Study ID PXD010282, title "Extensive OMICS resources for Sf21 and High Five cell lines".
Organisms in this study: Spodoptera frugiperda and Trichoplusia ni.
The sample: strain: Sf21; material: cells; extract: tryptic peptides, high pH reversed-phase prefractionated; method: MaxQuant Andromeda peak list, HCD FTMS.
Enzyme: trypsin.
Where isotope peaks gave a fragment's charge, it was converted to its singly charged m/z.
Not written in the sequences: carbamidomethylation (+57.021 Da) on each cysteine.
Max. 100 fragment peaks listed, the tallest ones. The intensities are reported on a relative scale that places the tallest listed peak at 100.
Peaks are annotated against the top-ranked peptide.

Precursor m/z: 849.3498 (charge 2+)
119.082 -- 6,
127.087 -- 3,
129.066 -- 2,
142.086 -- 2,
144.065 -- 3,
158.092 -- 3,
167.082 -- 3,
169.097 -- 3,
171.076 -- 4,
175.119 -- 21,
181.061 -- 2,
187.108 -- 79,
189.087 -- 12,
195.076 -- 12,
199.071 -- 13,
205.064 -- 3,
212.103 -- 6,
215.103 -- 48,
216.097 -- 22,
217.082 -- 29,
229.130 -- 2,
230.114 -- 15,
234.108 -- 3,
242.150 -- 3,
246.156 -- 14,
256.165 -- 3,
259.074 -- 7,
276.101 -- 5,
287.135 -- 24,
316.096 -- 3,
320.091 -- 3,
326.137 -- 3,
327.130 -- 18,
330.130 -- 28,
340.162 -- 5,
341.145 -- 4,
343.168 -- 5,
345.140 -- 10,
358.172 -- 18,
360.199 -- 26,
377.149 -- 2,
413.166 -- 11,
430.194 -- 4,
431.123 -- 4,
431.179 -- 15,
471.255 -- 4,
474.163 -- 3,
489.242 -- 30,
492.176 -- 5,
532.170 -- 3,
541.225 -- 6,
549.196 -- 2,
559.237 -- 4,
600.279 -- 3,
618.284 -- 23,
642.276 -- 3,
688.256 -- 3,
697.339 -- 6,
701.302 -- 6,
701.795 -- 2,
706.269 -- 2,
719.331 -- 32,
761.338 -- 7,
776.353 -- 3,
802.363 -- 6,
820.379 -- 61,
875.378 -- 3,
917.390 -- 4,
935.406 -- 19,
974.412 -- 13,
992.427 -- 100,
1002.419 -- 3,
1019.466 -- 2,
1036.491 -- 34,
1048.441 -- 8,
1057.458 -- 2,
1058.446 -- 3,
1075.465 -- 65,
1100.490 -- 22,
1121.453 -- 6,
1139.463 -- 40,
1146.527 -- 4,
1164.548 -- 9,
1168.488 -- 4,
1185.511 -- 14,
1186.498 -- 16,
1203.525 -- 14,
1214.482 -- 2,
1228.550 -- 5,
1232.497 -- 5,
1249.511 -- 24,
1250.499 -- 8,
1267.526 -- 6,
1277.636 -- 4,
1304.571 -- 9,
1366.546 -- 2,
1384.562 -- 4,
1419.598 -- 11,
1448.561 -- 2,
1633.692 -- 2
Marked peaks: 158.092 [y1-NH3] | 175.119 [y1] | 187.108 [a2] | 189.087 [internal DT-CO] | 199.071 [internal DT-H2O] | 205.064 [internal M[+15.9949]G] | 212.103 [internal TQ-H2O] | 215.103 [b2] | 217.082 [internal DT] | 229.130 [y2-NH3] | 230.114 [internal TQ] | 246.156 [y2] | 276.101 [internal QM[+15.9949]] | 320.091 [internal M[+15.9949]GD] | 327.130 [internal DTQ-H2O] | 330.130 [b3] | 343.168 [y3-NH3] | 345.140 [internal DTQ] | 360.199 [y3] | 377.149 [internal TQM[+15.9949]] | 413.166 [b4-H2O] | 431.179 [b4] | 489.242 [y4] | 492.176 [internal DTQM[+15.9949]] | 541.225 [b5-H2O] | 559.237 [b5] | 600.279 [y5-H2O] | 618.284 [y5] | 642.276 [b6-CH4SO] | 688.256 [b6-H2O] | 706.269 [b6] | 719.331 [y6] | 802.363 [y7-H2O] | 820.379 [y7] | 917.390 [y8-H2O] | 935.406 [y8] | 974.412 [y9-H2O] | 992.427 [y9] | 1075.465 [y10-CH4SO] | 1121.453 [y10-H2O] | 1139.463 [y10] | 1203.525 [y11-CH4SO] | 1249.511 [y11-H2O] | 1250.499 [y11-NH3] | 1267.526 [y11] | 1304.571 [y12-CH4SO] | 1419.598 [y13-CH4SO]
Best candidate: DVDTQM[+15.9949]GDTTEENAR
Conf.: 99%
Other contenders: none in contention
Modified residues: oxidation on M6; Formula: C64H104N20O32S; Calculated monoisotopic mass: 1696.6846 Da; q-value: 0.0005; Precursor neutral mass: 1696.685 Da; Order not fixed by the main ion series: D1-V2